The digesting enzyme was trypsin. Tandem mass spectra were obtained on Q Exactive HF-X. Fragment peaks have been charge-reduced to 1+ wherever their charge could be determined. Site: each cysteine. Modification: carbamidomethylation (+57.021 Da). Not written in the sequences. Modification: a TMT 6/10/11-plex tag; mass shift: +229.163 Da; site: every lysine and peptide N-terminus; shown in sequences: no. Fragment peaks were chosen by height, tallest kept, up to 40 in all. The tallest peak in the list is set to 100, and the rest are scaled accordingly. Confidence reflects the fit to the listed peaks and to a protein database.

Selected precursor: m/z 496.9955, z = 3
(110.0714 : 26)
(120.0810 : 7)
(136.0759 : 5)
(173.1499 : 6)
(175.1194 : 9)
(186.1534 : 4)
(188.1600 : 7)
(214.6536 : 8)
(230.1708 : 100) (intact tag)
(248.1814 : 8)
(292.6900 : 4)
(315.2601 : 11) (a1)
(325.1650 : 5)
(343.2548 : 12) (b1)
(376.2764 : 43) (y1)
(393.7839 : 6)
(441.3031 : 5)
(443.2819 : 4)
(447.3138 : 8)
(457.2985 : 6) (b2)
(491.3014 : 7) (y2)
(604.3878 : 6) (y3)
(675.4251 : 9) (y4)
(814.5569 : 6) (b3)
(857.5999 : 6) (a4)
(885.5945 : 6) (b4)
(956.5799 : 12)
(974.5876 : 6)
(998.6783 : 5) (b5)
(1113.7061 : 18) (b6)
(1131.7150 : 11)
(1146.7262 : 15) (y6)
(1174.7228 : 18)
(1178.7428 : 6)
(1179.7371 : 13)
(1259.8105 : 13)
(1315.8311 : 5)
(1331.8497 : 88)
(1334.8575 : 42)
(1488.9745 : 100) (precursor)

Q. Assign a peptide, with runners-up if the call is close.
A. INKALDK
Match confidence: 0.99